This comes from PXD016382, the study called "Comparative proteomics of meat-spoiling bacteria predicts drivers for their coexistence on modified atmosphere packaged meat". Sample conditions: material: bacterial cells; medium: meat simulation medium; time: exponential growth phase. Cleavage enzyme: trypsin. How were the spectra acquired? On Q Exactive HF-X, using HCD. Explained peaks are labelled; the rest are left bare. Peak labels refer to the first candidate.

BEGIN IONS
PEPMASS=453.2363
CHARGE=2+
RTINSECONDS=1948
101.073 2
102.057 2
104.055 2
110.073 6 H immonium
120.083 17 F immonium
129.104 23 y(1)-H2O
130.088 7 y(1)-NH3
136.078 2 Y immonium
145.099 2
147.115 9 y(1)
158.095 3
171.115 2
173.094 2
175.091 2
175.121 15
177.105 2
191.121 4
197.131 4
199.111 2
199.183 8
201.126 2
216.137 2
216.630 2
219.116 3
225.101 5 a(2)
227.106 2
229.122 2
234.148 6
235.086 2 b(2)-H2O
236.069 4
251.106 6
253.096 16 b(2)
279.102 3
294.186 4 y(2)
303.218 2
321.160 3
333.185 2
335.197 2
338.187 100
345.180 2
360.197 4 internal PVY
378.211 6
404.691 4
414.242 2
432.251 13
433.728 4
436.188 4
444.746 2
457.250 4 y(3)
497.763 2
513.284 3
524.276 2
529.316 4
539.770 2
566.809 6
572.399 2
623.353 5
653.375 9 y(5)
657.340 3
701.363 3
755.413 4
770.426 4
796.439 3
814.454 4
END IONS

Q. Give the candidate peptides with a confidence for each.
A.
* DHPVYFK - 98%

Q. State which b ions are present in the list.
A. b2.

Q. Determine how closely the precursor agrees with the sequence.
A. Against the calculated m/z of 453.2294, the error is +15.2 ppm.